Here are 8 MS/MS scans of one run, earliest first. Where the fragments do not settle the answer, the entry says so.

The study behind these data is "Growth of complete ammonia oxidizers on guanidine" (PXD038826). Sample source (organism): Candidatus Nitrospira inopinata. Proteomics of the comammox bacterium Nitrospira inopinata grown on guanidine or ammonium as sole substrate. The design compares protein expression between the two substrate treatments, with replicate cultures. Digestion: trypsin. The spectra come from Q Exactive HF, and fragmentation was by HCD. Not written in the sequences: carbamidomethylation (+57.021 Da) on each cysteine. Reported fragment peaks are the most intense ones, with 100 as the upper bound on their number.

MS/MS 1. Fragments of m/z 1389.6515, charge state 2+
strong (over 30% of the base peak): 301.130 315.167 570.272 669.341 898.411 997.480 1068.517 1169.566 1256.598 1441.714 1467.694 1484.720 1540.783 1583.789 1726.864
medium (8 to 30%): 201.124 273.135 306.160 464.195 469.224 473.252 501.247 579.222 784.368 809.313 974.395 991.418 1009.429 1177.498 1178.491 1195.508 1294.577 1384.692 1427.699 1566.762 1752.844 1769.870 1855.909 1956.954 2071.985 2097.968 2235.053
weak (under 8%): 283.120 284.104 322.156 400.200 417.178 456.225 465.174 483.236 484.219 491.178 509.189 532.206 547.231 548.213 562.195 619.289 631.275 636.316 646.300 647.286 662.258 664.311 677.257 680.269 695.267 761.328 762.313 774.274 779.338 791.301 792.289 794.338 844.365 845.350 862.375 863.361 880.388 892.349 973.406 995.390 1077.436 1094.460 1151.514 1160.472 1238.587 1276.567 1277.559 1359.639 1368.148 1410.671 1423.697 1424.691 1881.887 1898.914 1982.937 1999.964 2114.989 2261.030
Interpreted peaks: 306.160 y2 +MR, 469.224 y3 +Y, 570.272 y4 +T, 669.341 y5 +V, 784.368 y6 +D, 898.411 y7 +N, 997.480 y8 +V, 1068.517 y9 +A, 1169.566 y10 +T, 1256.598 y11 +S, 1427.699 y12 +K(+43.01), 1484.720 y13 +G, 1583.789 y14 +V, 1769.870 y15 +W, 1898.914 y16 +E, 1999.964 y17 +T, 2114.989 y18 +D, 201.124 b2 +TV, 315.167 b3 +N, 501.247 b4 +W, 664.311 b5 +Y, 779.338 b6 +D, 880.388 b7 +T, 1009.429 b8 +E, 1195.508 b9 +W, 1294.577 b10 +V, 1238.587 y11-H2O, 1410.671 y12-NH3, 1467.694 y13-NH3, 1566.762 y14-NH3, 1752.844 y15-NH3, 1881.887 y16-NH3, 1982.937 y17-NH3, 2097.968 y18-NH3, 2261.030 y19-NH3, 483.236 b4-H2O, 484.219 b4-NH3, 646.300 b5-H2O, 647.286 b5-NH3, 761.328 b6-H2O, 762.313 b6-NH3, 862.375 b7-H2O, 863.361 b7-NH3, 991.418 b8-H2O, 1177.498 b9-H2O, 1178.491 b9-NH3, 1276.567 b10-H2O, 1277.559 b10-NH3, 473.252 a4, 636.316 a5, 273.135 internal NW-CO, 301.130 internal NW, 400.200 internal VNW, 417.178 internal TEW, 464.195 internal NWY, 509.189 internal YDTE, 532.206 internal DTEW, 579.222 internal NWYD
Leading candidate: TVNWYDTEWVGK(+43.01)STAVNDVTYMR
Match confidence: 0.90
Measured neutral mass: 2777.288 Da
Residues the ladder does not order: T1-V2, M22-R23

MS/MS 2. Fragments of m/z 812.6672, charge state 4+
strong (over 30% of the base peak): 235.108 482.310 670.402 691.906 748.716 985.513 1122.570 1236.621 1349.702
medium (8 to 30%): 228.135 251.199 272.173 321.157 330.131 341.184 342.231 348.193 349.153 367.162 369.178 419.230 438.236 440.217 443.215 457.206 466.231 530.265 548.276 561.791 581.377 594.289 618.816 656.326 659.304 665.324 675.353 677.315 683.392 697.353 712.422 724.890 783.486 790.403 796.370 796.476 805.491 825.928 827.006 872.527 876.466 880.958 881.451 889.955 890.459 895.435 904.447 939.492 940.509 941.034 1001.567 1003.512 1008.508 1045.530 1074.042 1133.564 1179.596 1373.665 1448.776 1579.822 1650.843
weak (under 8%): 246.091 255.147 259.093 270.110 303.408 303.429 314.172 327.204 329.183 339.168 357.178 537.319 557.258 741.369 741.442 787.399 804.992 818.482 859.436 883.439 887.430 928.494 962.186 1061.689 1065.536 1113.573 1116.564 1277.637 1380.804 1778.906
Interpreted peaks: 272.173 y2 +PR, 482.310 y4 +PL, 581.377 y5 +V, 712.422 y6 +M, 928.494 y8 +DT, 985.513 y9 +G, 1122.570 y10 +H, 561.791 y10++, 1179.596 y11 +G, 1236.621 y12 +G, 618.816 y12++, 1349.702 y13 +L, 675.353 y13++, 1448.776 y14 +V, 724.890 y14++, 1579.822 y15 +M, 1650.843 y16 +A, 825.928 y16++, 1778.906 y17 +Q, 889.955 y17++, 939.492 y18++ +V, 1045.530 y20++ +PD, 697.353 y20+++, 1074.042 y21++ +G, 748.716 y22+++ +P, 235.108 b2 +SF, 348.193 b3 +I, 419.230 b4 +A, 548.276 b5 +E, 677.315 b6 +E, 790.403 b7 +L, 904.447 b8 +N, 1003.512 b9 +V, 255.147 y2-NH3, 880.958 y17-H2O++, 881.451 y17-NH3++, 1065.536 y21-NH3++, 1113.573 y22-H2O++, 530.265 b5-H2O, 659.304 b6-H2O, 228.135 internal LN, 259.093 internal EE, 270.110 internal GPD, 314.172 internal IAE, 327.204 internal LNV, 330.131 internal AEE, 339.168 internal ELN-H2O, 357.178 internal ELN, 367.162 internal PGPD, 369.178 internal GPDV, 440.217 internal PDVQ, 443.215 internal IAEE, 466.231 internal PGPDV, 594.289 internal PGPDVQ, 890.459 y17++ isotope
Leading candidate: SFIAEELNVPGPDVQAMVLGGHGDTMVPLPR via the M+1 peak
Match confidence: 0.99
Measured neutral mass: 3246.640 Da (M+1 peak)
Residues the ladder does not order: S1-F2, P12-D13, D24-T25, P28-L29, P30-R31

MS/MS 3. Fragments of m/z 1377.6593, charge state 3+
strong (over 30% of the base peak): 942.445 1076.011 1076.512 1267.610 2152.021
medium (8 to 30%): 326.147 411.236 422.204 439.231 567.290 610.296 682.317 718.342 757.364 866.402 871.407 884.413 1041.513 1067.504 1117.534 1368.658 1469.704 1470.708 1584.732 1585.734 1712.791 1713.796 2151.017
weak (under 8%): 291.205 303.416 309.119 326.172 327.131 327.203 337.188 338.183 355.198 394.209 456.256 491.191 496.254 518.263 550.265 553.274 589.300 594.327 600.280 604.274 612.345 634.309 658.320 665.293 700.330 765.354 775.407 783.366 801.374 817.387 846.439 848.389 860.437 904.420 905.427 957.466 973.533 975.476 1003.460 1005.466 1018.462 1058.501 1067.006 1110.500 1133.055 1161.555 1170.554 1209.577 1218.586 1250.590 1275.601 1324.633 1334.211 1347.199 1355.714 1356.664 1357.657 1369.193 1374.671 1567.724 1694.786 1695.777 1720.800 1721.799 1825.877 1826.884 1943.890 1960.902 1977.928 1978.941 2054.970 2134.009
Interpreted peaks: 338.183 y2 +YR, 439.231 y3 +T, 496.254 y4 +G, 553.274 y5 +G, 610.296 y6 +G, 757.364 y7 +F, 871.407 y8 +N, 942.445 y9 +A, 1041.513 y10 +V, 1170.554 y11 +E, 1267.610 y12 +P, 634.309 y12++, 1368.658 y13 +T, 1469.704 y14 +T, 1584.732 y15 +D, 1712.791 y16 +Q, 1825.877 y17 +I, 2151.017 y21, 1076.011 y21++, 355.198 b4, 775.407 b8, 846.439 b9 +A, 975.476 b10 +E, 1161.555 b11 +W, 1275.601 b12 +N, 1374.671 b13 +V, 1977.928 b18, 422.204 y3-NH3, 1250.590 y12-NH3, 1694.786 y16-H2O, 1695.777 y16-NH3, 848.389 y16-NH3++, 1978.941 y19-H2O, 1067.006 y21-H2O++, 1067.504 y21-NH3++, 337.188 b4-H2O, 394.209 b5-H2O, 594.327 b7-H2O, 957.466 b10-H2O, 1356.664 b13-H2O, 1357.657 b13-NH3, 1960.902 b18-NH3, 327.203 a4, 326.147 internal PGGN, 326.172 internal PEV, 491.191 internal FNDN, 518.263 internal PGSLY, 567.290 internal PGGNIQ, 589.300 internal PGSLYA, 658.320 internal PEVANF, 1076.512 y21++ isotope, 1470.708 y14 isotope, 1585.734 y15 isotope, 1713.796 y16 isotope, 1826.884 y17 isotope, 2152.021 y21 isotope
Leading candidate: GVTPGSLYAEWNVFNDNIPGGNIQDTTPEVANFGGGTYR via the M+3 peak
Match confidence: 0.95
Measured neutral mass: 4129.956 Da (M+3 peak)
Residues the ladder does not order: G1-P4, G5-Y8, F14-I18, P19-N22, Y38-R39

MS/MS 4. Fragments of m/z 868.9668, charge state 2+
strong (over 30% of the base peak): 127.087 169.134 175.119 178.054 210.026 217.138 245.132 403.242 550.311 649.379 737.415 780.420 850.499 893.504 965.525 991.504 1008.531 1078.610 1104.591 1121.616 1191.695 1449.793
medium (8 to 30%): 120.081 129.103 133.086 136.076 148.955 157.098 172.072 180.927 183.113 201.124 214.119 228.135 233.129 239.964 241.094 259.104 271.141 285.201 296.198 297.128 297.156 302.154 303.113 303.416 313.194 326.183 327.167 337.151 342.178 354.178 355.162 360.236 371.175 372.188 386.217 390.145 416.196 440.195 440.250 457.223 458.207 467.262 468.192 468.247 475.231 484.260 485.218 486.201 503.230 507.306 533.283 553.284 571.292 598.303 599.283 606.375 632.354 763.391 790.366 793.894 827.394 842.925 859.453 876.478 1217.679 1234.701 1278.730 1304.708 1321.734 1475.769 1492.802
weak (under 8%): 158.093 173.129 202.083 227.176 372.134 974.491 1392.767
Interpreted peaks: 175.119 y1 +R, 403.242 y3 +GK(+43.01), 550.311 y4 +F, 649.379 y5 +V, 780.420 y6 +M, 893.504 y7 +L, 1008.531 y8 +D, 1121.616 y9 +L, 1234.701 y10 +L, 1321.734 y11 +S, 1492.802 y13 +GN, 245.132 b2 +LM, 302.154 b3 +G, 416.196 b4 +N, 503.230 b5 +S, 158.093 y1-NH3, 386.217 y3-NH3, 533.283 y4-NH3, 632.354 y5-NH3, 763.391 y6-NH3, 876.478 y7-NH3, 991.504 y8-NH3, 1104.591 y9-NH3, 1217.679 y10-NH3, 1304.708 y11-NH3, 1475.769 y13-NH3, 485.218 b5-H2O, 486.201 b5-NH3, 598.303 b6-H2O, 599.283 b6-NH3, 827.394 b8-NH3, 217.138 a2, 475.231 a5, 172.072 internal GN, 173.129 internal SL-CO, 183.113 internal SL-H2O, 201.124 internal SL, 202.083 internal NS, 227.176 internal LL, 241.094 internal GNS-H2O, 259.104 internal GNS, 303.113 internal MGN, 372.188 internal GNSL, 390.145 internal MGNS, 120.081 imm(F)
Leading candidate: LMGNSLLDLMVFGK(+43.01)R
Match confidence: 0.90
Measured neutral mass: 1735.919 Da
Residues the ladder does not order: L1-M2, G13-K14

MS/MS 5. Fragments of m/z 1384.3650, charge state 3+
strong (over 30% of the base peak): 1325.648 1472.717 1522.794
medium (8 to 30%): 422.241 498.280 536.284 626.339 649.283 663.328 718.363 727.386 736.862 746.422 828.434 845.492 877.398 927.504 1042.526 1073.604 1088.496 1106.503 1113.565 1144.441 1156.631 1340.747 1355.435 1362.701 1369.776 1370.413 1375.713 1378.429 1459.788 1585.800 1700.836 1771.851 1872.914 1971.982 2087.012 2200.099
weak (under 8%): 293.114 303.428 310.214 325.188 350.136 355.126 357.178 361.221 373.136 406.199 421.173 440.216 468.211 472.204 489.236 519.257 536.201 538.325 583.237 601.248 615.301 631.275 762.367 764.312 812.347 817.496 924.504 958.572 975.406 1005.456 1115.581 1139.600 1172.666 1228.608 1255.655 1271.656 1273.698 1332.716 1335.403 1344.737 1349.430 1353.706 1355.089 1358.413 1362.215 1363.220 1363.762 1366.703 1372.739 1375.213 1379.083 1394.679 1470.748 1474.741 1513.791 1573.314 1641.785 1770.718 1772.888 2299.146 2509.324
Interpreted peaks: 361.221 y3 +VSR, 498.280 y4 +H, 626.339 y6 +GA, 727.386 y7 +T, 828.434 y8 +T, 927.504 y9 +V, 1042.526 y10 +D, 1113.565 y11 +A, 1325.648 y13 +PD, 663.328 y13++, 1472.717 y14 +F, 736.862 y14++, 1585.800 y15 +L, 1700.836 y16 +D, 1771.851 y17 +A, 1872.914 y18 +T, 1971.982 y19 +V, 2087.012 y20 +D, 2200.099 y21 +L, 2299.146 y22 +V, 1522.794 y29++, 1573.314 y30++ +T, 406.199 b3 +IYE, 649.283 b6 +GAD, 762.367 b7 +L, 877.398 b8 +D, 1005.456 b9 +Q, 1106.503 b10 +T, 1641.785 b15, 1513.791 y29-H2O++, 631.275 b6-H2O, 1088.496 b10-H2O, 293.114 internal YE, 310.214 internal PLV, 325.188 internal PIN, 350.136 internal YEG, 357.178 internal LDQ, 373.136 internal EGAD, 421.173 internal YEGA, 422.241 internal PPIN, 472.204 internal DLDQ, 536.284 internal PPINN, 538.325 internal PLVLD
Leading candidate: IYEGADLDQTPPINNPLVLDVTADLFPDADVTTGAHVSR via the M+1 peak
Match confidence: 0.99
Measured neutral mass: 4150.073 Da (M+1 peak)
Residues the ladder does not order: I1-E3, G4-D6, P11-N15, P16-L17, P27-D28, G34-A35, V37-R39

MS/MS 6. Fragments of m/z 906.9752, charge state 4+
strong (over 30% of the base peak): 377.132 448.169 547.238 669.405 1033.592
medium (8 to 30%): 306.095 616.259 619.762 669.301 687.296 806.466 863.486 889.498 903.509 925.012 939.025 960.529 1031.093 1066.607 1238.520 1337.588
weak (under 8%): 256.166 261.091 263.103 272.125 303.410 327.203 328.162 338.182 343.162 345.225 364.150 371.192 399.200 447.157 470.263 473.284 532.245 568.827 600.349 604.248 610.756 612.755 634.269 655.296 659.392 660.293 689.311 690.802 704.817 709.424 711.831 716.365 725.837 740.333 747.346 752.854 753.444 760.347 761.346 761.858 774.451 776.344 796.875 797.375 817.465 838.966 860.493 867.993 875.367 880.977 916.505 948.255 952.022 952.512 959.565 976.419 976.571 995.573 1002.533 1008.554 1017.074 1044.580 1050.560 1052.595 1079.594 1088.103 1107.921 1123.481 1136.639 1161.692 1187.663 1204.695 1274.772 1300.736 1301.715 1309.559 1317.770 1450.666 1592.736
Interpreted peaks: 345.225 y3 +LGR, 473.284 y4 +Q, 669.405 y6 +PV, 806.466 y7 +H, 863.486 y8 +G, 976.571 y9 +L, 1033.592 y10 +G, 1204.695 y11 +K(+43.01), 1317.770 y12 +L, 659.392 y12++, 774.451 y14++ +MV, 838.966 y15++ +E, 889.498 y16++ +T, 925.012 y17++ +A, 960.529 y18++ +A, 1017.074 y19++ +L, 1052.595 y20++ +A, 1088.103 y21++ +A, 338.182 b3 +LSH, 689.311 b6 +MGY, 760.347 b7 +A, 875.367 b8 +D, 976.419 b9 +T, 1123.481 b10 +F, 1238.520 b11 +D, 619.762 b11++, 1337.588 b12 +V, 669.301 b12++, 1450.666 b13 +I, 725.837 b13++, 761.346 b14++ +A, 1592.736 b15 +A, 796.875 b15++, 1187.663 y11-NH3, 1300.736 y12-NH3, 880.977 y16-NH3++, 916.505 y17-NH3++, 952.022 y18-NH3++, 1008.554 y19-NH3++, 1079.594 y21-NH3++, 610.756 b11-H2O++, 660.293 b12-H2O++, 256.166 internal IAA, 261.091 internal EM, 263.103 internal FD, 327.203 internal AALA, 364.150 internal DTF, 797.375 b15++ isotope
Leading candidate: LSHMGYADTFDVIAALAATEMVLK(+43.01)GLGHPVQLGR
Match confidence: 0.90
Measured neutral mass: 3623.872 Da
Residues the ladder does not order: L1-H3, M4-Y6, M21-V22, P29-V30, L32-R34

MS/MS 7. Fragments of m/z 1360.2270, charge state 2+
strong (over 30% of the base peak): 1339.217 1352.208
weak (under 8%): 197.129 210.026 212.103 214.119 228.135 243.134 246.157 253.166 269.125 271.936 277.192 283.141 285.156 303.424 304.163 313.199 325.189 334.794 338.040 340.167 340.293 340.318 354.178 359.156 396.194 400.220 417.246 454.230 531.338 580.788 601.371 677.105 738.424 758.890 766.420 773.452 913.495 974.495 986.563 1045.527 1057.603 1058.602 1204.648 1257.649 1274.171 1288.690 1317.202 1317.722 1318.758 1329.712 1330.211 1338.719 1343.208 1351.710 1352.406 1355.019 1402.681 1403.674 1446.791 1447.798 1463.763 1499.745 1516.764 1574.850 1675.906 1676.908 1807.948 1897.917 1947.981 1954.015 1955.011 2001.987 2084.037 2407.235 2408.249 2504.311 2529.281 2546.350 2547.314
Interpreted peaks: 304.163 y2 +ER, 417.246 y3 +L, 601.371 y5 +AI, 773.452 y7 +AT, 986.563 y9 +NV, 1057.603 y10 +A, 1446.791 y13 +ELF, 1574.850 y14 +Q, 1675.906 y15 +T, 1954.015 y17 +FM, 2407.235 y21, 313.199 b2 +(+43.01)-LR, 766.420 b6, 913.495 b7 +F, 1402.681 b11, 400.220 y3-NH3, 738.424 a6, 1351.710 parent-NH3++, 1058.602 y10 isotope, 1403.674 b11 isotope, 1447.798 y13 isotope, 1676.908 y15 isotope
Leading candidate: (+43.01)-LRPLNEFMTQELFANVATAILER
Match confidence: 0.40
Measured neutral mass: 2718.439 Da

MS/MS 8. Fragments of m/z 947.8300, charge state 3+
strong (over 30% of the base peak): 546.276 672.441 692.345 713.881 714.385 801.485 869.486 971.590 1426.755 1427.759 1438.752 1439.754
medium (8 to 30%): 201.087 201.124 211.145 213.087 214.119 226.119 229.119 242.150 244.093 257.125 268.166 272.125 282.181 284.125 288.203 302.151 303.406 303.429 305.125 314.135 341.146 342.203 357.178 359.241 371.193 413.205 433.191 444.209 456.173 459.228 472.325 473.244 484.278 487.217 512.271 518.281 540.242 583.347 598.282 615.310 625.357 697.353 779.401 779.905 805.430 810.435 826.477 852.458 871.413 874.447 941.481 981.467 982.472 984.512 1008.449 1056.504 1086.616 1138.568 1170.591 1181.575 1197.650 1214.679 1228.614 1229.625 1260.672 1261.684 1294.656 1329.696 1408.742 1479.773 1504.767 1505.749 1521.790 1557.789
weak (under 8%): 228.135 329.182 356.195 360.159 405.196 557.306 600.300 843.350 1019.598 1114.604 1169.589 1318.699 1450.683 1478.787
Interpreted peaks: 288.203 y2 +LR, 359.241 y3 +A, 472.325 y4 +L, 672.441 y6 +SI, 801.485 y7 +E, 971.590 y9 +GL, 1086.616 y10 +D, 1214.679 y11 +Q, 1329.696 y12 +D, 1426.755 y13 +P, 713.881 y13++, 1557.789 y14 +M, 779.401 y14++, 598.282 b6, 697.353 b7 +V, 810.435 b8 +L, 941.481 b9 +M, 1056.504 b10 +D, 1169.589 b11 +I, 1197.650 y11-NH3, 1408.742 y13-H2O, 1318.699 y24-H2O++, 314.135 internal PTD, 341.146 internal PDQ, 342.203 internal DIL, 360.159 internal LMD, 413.205 internal PTDV, 456.173 internal PDQD, 459.228 internal VLMD, 473.244 internal LMDI, 512.271 internal PTDVV, 625.357 internal PTDVVL, 714.385 y13++ isotope, 779.905 y14++ isotope, 1170.591 b11 isotope, 1427.759 y13 isotope
Leading candidate: ANPTDVVLMDILMPDQDGLESILALR via the M+2 peak
Match confidence: 0.99
Measured neutral mass: 2840.468 Da (M+2 peak)
Residues the ladder does not order: A1-V6, G18-L19, S21-I22, L25-R26